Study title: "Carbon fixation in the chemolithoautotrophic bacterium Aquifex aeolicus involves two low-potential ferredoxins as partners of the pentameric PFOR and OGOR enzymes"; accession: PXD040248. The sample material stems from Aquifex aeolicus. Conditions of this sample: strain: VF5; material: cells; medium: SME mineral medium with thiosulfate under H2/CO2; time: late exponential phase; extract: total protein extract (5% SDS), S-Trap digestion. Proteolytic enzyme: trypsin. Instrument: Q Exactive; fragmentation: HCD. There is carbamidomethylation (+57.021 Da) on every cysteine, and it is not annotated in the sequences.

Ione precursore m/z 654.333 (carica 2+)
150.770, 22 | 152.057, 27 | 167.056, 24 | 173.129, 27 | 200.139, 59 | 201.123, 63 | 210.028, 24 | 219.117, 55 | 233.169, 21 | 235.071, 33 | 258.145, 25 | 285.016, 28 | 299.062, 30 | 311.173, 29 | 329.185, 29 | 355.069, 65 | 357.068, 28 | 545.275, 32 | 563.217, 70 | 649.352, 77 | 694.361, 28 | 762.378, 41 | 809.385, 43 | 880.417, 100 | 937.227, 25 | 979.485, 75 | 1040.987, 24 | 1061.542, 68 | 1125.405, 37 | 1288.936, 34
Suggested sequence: VTQVADYDLAGR (90%)
Mods: none | Cleavages seen: 5 of 11 | Protein's organism: Aquifex aeolicus | Precursor neutral mass: 1306.651 Da
Peak assignments: a2 = 173.129, b2 = 201.123, b3-H2O = 311.173, b3 = 329.185, y10-H2O(2+) = 545.275, y6 = 694.361, y7 = 809.385, y8 = 880.417, y9 = 979.485